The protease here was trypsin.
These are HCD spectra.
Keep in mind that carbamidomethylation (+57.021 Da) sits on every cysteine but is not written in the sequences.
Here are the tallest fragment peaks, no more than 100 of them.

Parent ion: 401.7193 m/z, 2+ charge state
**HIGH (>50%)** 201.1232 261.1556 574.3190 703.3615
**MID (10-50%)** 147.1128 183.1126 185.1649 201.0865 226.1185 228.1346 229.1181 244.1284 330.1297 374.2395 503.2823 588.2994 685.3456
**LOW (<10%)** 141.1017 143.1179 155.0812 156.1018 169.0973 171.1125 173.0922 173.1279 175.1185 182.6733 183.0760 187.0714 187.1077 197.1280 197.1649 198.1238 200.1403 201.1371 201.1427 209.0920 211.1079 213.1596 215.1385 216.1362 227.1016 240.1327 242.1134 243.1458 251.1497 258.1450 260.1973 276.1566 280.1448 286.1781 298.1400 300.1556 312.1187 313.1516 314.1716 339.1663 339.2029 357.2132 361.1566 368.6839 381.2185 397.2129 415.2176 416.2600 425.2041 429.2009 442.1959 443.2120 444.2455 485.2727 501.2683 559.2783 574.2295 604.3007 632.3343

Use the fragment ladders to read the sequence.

The precursor, m/z 401.7193 with charge state 2+, has neutral mass 801.424 Da.

The y series is read from the C-terminus and starts from water plus a proton (19.018):
y1 147.1128: +128.0950 = K
y2 261.1556: +114.0428 = N
y3 374.2395: +113.0839 = L/I
y4 503.2823: +129.0428 = E
y5 574.3190: +71.0367 = A
y6 703.3615: +129.0425 = E
MH+ minus the last y ion: 99.07 = V

b series from the N-terminal end, starting value H+ (1.007):
b2 229.1181: +228.1108 = a mass that would fit D + L/I, or E + V, or M + P
b3 300.1556: +71.0375 = A
b4 429.2009: +129.0453 = E
End of the b ladder to MH+ - H2O: 355.22 = an unread stretch

Matched to VEAEINK, 801.423 Da calc. Note that the steps do not separate L from I.

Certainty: secure
Peaks accounted for: y1 at 147.1128; int. EA-CO at 173.0922; int. EA-H2O at 183.0760; int. IN-CO at 200.1403; int. EA at 201.0865; a2 at 201.1232; b2-H2O at 211.1079; int. IN at 228.1346; b2 at 229.1181; y2-H2O at 243.1458; y2-NH3 at 244.1284; y2 at 261.1556; b3 at 300.1556; int. EAE-H2O at 312.1187; int. AEI at 314.1716; int. EAE at 330.1297; y3-NH3 at 357.2132; y3 at 374.2395; b4 at 429.2009; int. EAEI at 443.2120; y4-H2O at 485.2727; y4 at 503.2823; y5 at 574.3190; y6-H2O at 685.3456; y6 at 703.3615